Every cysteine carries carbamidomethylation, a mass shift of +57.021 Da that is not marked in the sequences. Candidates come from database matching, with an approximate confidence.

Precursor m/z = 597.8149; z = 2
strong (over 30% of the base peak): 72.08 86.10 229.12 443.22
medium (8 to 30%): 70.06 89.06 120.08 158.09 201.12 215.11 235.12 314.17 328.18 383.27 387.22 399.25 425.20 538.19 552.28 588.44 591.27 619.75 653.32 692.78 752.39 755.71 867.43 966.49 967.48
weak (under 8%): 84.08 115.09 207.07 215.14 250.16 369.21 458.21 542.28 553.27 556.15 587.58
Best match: LDVDVTTFER (0.90)
PTMs: none | Chemical formula: C52H83N13O19 | Calculated mass: 1193.5928 Da | Protein match: SAM-dependent methlyltransferase (gcd14, I3R4K7) | Position in protein: 104-113 | Order not fixed by the main ion series: L1-D2, T7-R10
Ion assignments: 552.28 y4+, 653.32 y5+, 752.39 y6+, 867.43 y7+, 966.49 y8+, 229.12 b2+, 328.18 b3+, 443.22 b4+, 542.28 b5+, 158.09 y1-NH3+, 425.20 b4-H2O+, 201.12 a2+, 72.08 immonium V, 86.10 immonium L/I, 120.08 immonium F

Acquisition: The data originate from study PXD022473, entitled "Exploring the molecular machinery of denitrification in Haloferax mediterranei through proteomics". The biological material was derived from Haloferax mediterranei ATCC 33500. Experimental condition: strain: R-4 (ATCC 33500); material: membrane fraction (detergent micelles); genotype: wild type; treatment: anaerobic with 50 mM nitrate (denitrifying); time: 6 days anaerobic incubation; medium: 20% salt water with 0.5% yeast extract; extract: Triton X-100 solubilised membrane proteins; method: reversed-phase peptide LC, positive ESI QTOF, Auto MS/MS. Proteolytic enzyme: trypsin. The data were collected using CID fragmentation.